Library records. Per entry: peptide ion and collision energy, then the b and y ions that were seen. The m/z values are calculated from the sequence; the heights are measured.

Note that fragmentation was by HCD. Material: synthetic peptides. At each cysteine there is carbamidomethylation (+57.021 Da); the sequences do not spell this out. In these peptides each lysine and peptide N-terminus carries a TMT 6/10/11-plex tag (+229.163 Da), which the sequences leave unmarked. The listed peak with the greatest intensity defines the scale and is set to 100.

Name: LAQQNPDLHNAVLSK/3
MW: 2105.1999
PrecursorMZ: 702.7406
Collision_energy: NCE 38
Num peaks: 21
343.254 25 b1
376.276 46 y1
414.291 32 b2
463.308 79 y2
499.303 15 y7^2
542.350 33 b3
555.845 4 y8^2
576.392 100 y3
623.841 28 b9^2
661.885 4 y10^2
670.409 41 b4
675.460 56 y4
680.862 46 b10^2
716.381 31 b11^2
746.497 53 y5
765.915 5 b12^2
784.451 68 b5
860.540 60 y6
881.504 4 b6
996.531 80 b7
1109.615 36 b8

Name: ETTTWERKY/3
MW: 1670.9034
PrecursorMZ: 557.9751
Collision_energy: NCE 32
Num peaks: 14
182.081 8 y1
348.224 68 y3^2
359.213 21 b1
412.745 5 y4^2
460.260 8 b2
505.785 6 y5^2
539.339 60 y2
561.308 35 b3
567.293 27 b7^2
606.832 10 y7^2
657.356 62 y8^2
662.356 100 b4
848.435 38 b5
977.478 30 b6

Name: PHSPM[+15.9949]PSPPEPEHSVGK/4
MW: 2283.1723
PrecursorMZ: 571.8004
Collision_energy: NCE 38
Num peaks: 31
232.645 5 b2^2
276.161 13 b3^2
324.687 24 b4^2
376.276 5 y1
378.732 14 y5^2
398.205 61 b5^2
403.554 1 y9^3
433.297 29 y2
435.905 9 y10^3
443.253 2 y6^2
464.282 20 b2
490.247 6 b7^2
491.780 24 y7^2
532.366 18 y3
538.773 1 b8^2
551.314 35 b3
556.301 4 y8^2
604.827 15 y9^2
619.398 29 y4
648.367 2 b4
651.821 2 b10^2
653.354 100 y10^2
696.870 6 y11^2
745.396 9 y12^2
756.457 7 y5
795.402 8 b5
885.499 1 y6
979.487 2 b7
982.552 9 y7
1111.594 1 y8
1208.647 2 y9

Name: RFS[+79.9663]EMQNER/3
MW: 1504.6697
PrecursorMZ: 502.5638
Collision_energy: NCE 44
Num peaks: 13
175.119 100 y1
193.639 67 b1^2
267.173 8 b2^2
304.162 17 y2
350.673 2 b3^2
386.271 12 b1
415.194 5 b4^2
418.204 34 y3
480.714 1 b5^2
533.340 7 b2
546.263 39 y4
677.304 25 y5
806.346 8 y6

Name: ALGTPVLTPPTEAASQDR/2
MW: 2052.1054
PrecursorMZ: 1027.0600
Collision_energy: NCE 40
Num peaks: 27
175.119 49 y1
290.146 4 y2
301.207 100 b1
414.291 49 b2
418.204 5 y3
471.313 73 b3
487.731 1 y9^2
505.237 8 y4
536.257 3 y10^2
572.361 67 b4
576.274 7 y5
647.311 31 y6
669.413 2 b5
768.482 30 b6
776.353 6 y7
877.401 5 y8
881.566 15 b7
974.454 13 y9
982.613 8 b8
1071.506 57 y10
1172.554 13 y11
1285.638 12 y12
1384.707 5 y13
1481.759 32 y14
1582.807 2 y15
1639.829 8 y16
1752.913 3 y17